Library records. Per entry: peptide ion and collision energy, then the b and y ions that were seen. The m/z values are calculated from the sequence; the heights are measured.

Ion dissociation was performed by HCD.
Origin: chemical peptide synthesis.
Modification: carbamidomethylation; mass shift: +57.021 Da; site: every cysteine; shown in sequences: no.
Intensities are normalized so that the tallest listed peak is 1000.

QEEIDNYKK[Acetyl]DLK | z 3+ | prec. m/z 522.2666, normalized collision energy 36
(147.113 970) "y1"
(260.197 1000) "y2"
(375.224 110) "y3"
(475.769 100) "y7(2+)"
(533.282 390) "y8(2+)"
(545.329 410) "y4"
(589.824 110) "y9(2+)"
(654.346 80) "y10(2+)"
(673.424 350) "y5"
(836.488 210) "y6"
(950.531 70) "y7"
(1065.557 90) "y8"

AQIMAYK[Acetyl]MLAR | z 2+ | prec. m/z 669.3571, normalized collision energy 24
(175.119 70) "y1"
(200.103 1000) "b2"
(246.156 200) "y2"
(313.187 530) "b3"
(359.240 80) "y3"
(444.228 100) "b4"
(447.747 30) "y7(2+)"
(490.281 150) "y4"
(513.267 40) "y8(2+)"
(515.265 110) "b5"
(569.809 200) "y9(2+)"
(633.839 20) "y10(2+)"
(660.386 240) "y5"
(678.328 40) "b6"
(823.449 520) "y6"
(848.433 60) "b7"
(894.487 730) "y7"
(979.474 40) "b8"
(1025.527 980) "y8"
(1092.558 50) "b9"
(1138.611 760) "y9"
(1163.595 20) "b10"

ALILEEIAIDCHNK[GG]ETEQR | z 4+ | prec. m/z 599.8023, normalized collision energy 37
(175.119 270) "y1"
(185.128 800) "b2"
(298.213 310) "b3"
(303.178 620) "y2"
(411.297 50) "b4"
(432.220 180) "y3"
(452.728 30) "y6(2+)"
(533.268 510) "y4"
(540.339 70) "b5"
(578.279 510) "y8(2+)"
(658.294 700) "y9(2+)"
(662.310 390) "y5"
(669.382 160) "b6"
(715.807 1000) "y10(2+)"
(772.350 630) "y11(2+)"
(807.868 1000) "y12(2+)"
(864.410 330) "y13(2+)"
(904.448 430) "y6"
(928.931 150) "y14(2+)"
(993.453 190) "y15(2+)"
(1018.491 830) "y7"
(1155.550 300) "y8"
(1315.581 210) "y9"
(1430.608 290) "y10"
(1543.692 80) "y11"
(1614.729 40) "y12"

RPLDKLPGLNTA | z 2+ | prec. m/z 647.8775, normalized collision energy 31
(191.103 160) "y2"
(254.161 30) "b2"
(305.146 100) "y3"
(362.229 30) "b6(2+)"
(367.245 50) "b3"
(410.756 30) "b7(2+)"
(439.266 130) "b8(2+)"
(482.272 310) "b4"
(495.808 460) "b9(2+)"
(552.830 470) "b10(2+)"
(572.304 770) "y6"
(603.354 390) "b11(2+)"
(610.367 230) "b5"
(685.388 70) "y7"
(723.451 1000) "b6"
(813.483 60) "y8"
(820.504 50) "b7"
(877.525 150) "b8"
(928.510 20) "y9"
(990.609 500) "b9"
(1104.652 190) "b10"
(1138.647 60) "y11"

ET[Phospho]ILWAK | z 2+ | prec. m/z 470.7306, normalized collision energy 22
(147.113 200) "y1"
(218.150 600) "y2"
(311.064 50) "b2"
(315.702 20) "y5(2+)"
(404.229 1000) "y3"
(424.148 20) "b3"
(517.313 780) "y4"
(630.397 180) "y5"

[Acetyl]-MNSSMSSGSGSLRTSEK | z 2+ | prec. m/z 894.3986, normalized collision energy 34
(147.113 150) "y1"
(276.155 80) "y2"
(288.101 730) "b2"
(363.187 90) "y3"
(375.133 350) "b3"
(462.165 190) "b4"
(464.235 110) "y4"
(511.267 50) "y10(2+)"
(593.206 50) "b5"
(598.299 130) "y12(2+)"
(620.336 130) "y5"
(663.820 110) "y13(2+)"
(680.238 80) "b6"
(707.336 120) "y14(2+)"
(733.420 50) "y6"
(750.852 220) "y15(2+)"
(807.873 260) "y16(2+)"
(820.452 100) "y7"
(877.474 230) "y8"
(964.506 250) "y9"
(1021.527 660) "y10"
(1108.559 670) "y11"
(1195.591 1000) "y12"
(1324.562 70) "b13"
(1326.632 460) "y13"
(1413.664 450) "y14"
(1500.696 160) "y15"
(1641.684 60) "b16"

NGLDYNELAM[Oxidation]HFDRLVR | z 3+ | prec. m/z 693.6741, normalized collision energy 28
(172.072 270) "b2"
(175.119 50) "y1"
(285.156 230) "b3"
(400.183 70) "b4"
(471.767 20) "y7(2+)"
(543.373 50) "y4"
(545.285 30) "y8(2+)"
(580.803 110) "y9(2+)"
(637.345 160) "y10(2+)"
(701.867 180) "y11(2+)"
(758.888 380) "y12(2+)"
(840.420 370) "y13(2+)"
(897.933 1000) "y14(2+)"
(903.417 40) "b15(2+)"
(954.475 140) "y15(2+)"
(982.986 100) "y16(2+)"

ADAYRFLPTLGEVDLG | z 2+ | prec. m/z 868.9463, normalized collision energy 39
(187.071 540) "b2"
(189.123 270) "y2"
(258.108 140) "b3"
(304.150 30) "y3"
(421.172 60) "b4"
(467.743 80) "b8(2+)"
(518.267 60) "b9(2+)"
(577.273 460) "b5"
(603.319 40) "b11(2+)"
(724.341 390) "b6"
(837.425 1000) "b7"
(1035.526 430) "b9"
(1148.610 270) "b10"
(1205.631 280) "b11"
(1334.674 510) "b12"
(1433.742 40) "b13"
(1548.769 210) "b14"

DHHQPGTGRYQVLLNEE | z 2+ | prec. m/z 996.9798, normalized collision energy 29
(148.060 30) "y1"
(253.093 360) "b2"
(277.103 40) "y2"
(390.152 710) "b3"
(391.146 150) "y3"
(504.230 50) "y4"
(518.211 1000) "b4"
(617.314 50) "y5"
(639.292 130) "b11(2+)"
(688.826 240) "b12(2+)"
(745.368 420) "b13(2+)"
(801.910 330) "b14(2+)"
(802.407 120) "y14(2+)"
(858.932 210) "b15(2+)"
(870.937 420) "y15(2+)"
(923.453 210) "b16(2+)"
(939.466 610) "y16(2+)"
(1475.749 550) "y13"

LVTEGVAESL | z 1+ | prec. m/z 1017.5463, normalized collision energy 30
(132.102 50) "y1"
(213.160 290) "b2"
(219.134 290) "y2"
(314.207 320) "b3"
(443.250 170) "b4"
(500.271 1000) "b5"
(599.340 440) "b6"
(670.377 270) "b7"
(704.346 90) "y7"
(799.420 110) "b8"

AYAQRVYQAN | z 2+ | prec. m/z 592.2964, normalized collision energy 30
(133.061 530) "y1"
(204.098 400) "y2"
(235.108 430) "b2"
(306.145 70) "b3"
(332.156 100) "y3"
(426.722 40) "b7(2+)"
(490.751 230) "b8(2+)"
(495.220 50) "y4"
(526.270 90) "b9(2+)"
(689.373 220) "b6"
(750.389 80) "y6"
(852.436 400) "b7"
(878.448 180) "y7"
(949.485 460) "y8"
(980.495 1000) "b8"
(1051.532 290) "b9"

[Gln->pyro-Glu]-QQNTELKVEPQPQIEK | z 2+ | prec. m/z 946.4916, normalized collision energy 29
(147.113 180) "y1"
(240.098 80) "b2"
(276.155 260) "y2"
(354.141 180) "b3"
(389.239 260) "y3"
(455.188 370) "b4"
(517.298 50) "y4"
(584.231 390) "b5"
(598.338 50) "y10(2+)"
(614.351 1000) "y5"
(639.820 10) "b11(2+)"
(654.880 70) "y11(2+)"
(697.315 190) "b6"
(719.401 40) "y12(2+)"
(742.409 20) "y6"
(769.925 40) "y13(2+)"
(808.918 20) "b14(2+)"
(825.410 30) "b7"
(826.946 50) "y14(2+)"
(839.462 730) "y7"
(924.479 420) "b8"
(968.505 410) "y8"
(1053.521 550) "b9"
(1067.573 400) "y9"
(1150.574 40) "b10"
(1195.668 330) "y10"
(1278.632 420) "b11"
(1308.752 180) "y11"
(1437.795 50) "y12"
(1503.744 70) "b13"
(1616.828 40) "b14"
(1745.870 30) "b15"

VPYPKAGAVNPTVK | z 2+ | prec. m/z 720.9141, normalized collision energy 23
(147.113 177) "y1"
(197.128 271) "b2"
(246.181 115) "y2"
(360.192 354) "b3"
(444.282 177) "y4"
(457.245 42) "b4"
(492.795 52) "y10(2+)"
(499.277 42) "b10(2+)"
(541.322 1000) "y11(2+)"
(547.803 31) "b11(2+)"
(558.325 62) "y5"
(598.327 177) "b12(2+)"
(622.854 875) "y12(2+)"
(647.861 156) "b13(2+)"
(656.377 73) "b6"
(657.393 73) "y6"
(671.380 875) "y13(2+)"
(713.398 177) "b7"
(784.435 31) "b8"
(785.452 208) "y8"
(856.489 219) "y9"
(883.504 62) "b9"
(984.584 83) "y10"
(997.547 177) "b10"
(1081.636 594) "y11"
(1195.647 52) "b12"
(1244.700 167) "y12"
(1294.715 62) "b13"